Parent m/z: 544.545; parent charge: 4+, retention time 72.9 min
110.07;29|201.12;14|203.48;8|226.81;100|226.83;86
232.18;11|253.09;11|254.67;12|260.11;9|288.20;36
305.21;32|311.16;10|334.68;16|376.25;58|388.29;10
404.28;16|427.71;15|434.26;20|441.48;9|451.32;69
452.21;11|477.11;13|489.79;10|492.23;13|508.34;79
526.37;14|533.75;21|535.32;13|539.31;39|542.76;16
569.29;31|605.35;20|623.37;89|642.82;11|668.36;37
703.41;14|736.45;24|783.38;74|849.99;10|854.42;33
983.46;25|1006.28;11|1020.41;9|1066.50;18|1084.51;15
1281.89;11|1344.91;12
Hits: {"(tmtpro)-AYEDAETVTGVINGK(tmtpro)": "90%"}
Modified residues: a TMTpro tag on the N-terminus and a TMTpro tag on K15 | Share of listed intensity explained: 41% | Neutral mass: 2174.151 Da | Residues whose order the peaks leave open: V8-N13
Marked peaks: 451.32: y1 | 508.34: y2 | 254.67: y2 2+ | 376.25: b1 | 539.31: b2 | 668.36: b3 | 783.38: b4 | 854.42: b5 | 983.46: b6 | 1084.51: b7 | 605.35: y3-NH3 | 1066.50: b7-H2O | 305.21: cleaved tag

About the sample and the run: The proteins were cleaved with trypsin. Spectrometer: Orbitrap Fusion Lumos.